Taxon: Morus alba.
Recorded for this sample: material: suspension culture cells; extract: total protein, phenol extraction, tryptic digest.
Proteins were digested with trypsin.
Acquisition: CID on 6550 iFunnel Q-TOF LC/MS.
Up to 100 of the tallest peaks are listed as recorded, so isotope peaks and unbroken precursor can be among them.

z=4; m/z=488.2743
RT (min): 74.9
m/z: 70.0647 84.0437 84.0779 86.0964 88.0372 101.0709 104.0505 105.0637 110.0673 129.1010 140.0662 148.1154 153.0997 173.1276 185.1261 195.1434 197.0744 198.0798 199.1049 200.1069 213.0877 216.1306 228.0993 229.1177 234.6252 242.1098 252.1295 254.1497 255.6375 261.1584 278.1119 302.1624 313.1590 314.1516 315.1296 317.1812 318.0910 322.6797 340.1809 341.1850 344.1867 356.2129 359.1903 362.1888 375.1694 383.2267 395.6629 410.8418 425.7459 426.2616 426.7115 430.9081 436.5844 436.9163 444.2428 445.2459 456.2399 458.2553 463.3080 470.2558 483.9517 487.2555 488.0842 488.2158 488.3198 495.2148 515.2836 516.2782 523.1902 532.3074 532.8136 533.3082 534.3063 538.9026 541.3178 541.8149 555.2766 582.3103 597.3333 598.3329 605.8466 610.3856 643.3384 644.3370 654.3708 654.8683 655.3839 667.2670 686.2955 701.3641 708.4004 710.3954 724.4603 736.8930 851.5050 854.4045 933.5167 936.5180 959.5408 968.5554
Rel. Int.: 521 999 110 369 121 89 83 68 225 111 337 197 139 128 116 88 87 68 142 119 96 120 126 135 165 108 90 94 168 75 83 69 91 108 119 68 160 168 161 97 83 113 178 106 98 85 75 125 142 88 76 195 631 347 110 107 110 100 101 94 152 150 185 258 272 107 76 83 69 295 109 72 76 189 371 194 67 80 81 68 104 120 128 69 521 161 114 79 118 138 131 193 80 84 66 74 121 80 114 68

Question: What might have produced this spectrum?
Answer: SKLDAQPELFIHIVPDK
Certainty: almost certain

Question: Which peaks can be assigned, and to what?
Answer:
359.1903 → y3
458.2553 → y4
708.4004 → y6
968.5554 → y8
541.3178 → y9 2+
605.8466 → y10 2+
654.3708 → y11 2+
436.5844 → y11 3+
216.1306 → b2
444.2428 → b4
515.2836 → b5
643.3384 → b6
129.1010 → y1-H2O
532.3074 → y9-H2O 2+
597.3333 → y10-NH3 2+
199.1049 → b2-NH3
362.1888 → b7-NH3 2+
426.7115 → b8-NH3 2+
315.1296 → DAQ internal
487.2555 → PELF internal
70.0647 → Imm-P
84.0437 → Imm-E-H2O
86.0964 → Imm-L/I
101.0709 → Imm-Q
436.9163 → y11 3+ iso1
532.8136 → y9-H2O 2+ iso1
541.8149 → y9 2+ iso1
644.3370 → b6 iso1
654.8683 → y11 2+ iso1